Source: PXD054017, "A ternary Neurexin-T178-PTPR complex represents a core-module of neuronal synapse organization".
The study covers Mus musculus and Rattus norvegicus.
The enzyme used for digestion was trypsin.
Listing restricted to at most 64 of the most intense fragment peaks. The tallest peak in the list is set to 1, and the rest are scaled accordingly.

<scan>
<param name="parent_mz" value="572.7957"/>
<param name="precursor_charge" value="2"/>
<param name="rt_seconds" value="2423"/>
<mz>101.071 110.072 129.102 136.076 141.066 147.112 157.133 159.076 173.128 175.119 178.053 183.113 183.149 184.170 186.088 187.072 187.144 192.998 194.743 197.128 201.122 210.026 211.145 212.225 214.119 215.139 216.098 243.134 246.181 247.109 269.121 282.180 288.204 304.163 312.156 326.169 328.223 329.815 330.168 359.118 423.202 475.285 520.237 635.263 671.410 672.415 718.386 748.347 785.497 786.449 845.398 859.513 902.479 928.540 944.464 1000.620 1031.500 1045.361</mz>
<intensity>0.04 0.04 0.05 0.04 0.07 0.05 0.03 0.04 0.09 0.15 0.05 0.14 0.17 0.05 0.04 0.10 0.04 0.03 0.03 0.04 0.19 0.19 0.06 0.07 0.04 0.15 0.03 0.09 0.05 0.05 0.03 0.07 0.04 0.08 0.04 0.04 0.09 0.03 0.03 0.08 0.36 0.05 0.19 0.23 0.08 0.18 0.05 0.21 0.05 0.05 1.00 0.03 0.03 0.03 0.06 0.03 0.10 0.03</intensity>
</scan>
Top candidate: ISVPLDSEER 99%
Mods: none; Elemental formula: C48H81N13O19; Calculated mass: 1143.5772 Da; Matched intensity: 58%; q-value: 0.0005; Precursor neutral mass: 1143.577 Da; Stretches of unproven order: S7-E8
Fragment assignments: 175.119 y1+, 304.163 y2+, 520.237 y4+, 635.263 y5+, 748.347 y6+, 845.398 y7+, 423.202 y7++, 944.464 y8+, 1031.500 y9+, 201.122 b2+, 183.113 b2-H2O+, 282.180 b3-H2O+, 173.128 a2+, 183.149 int PL-CO, 197.128 int VP, 211.145 int PL, 326.169 int PLD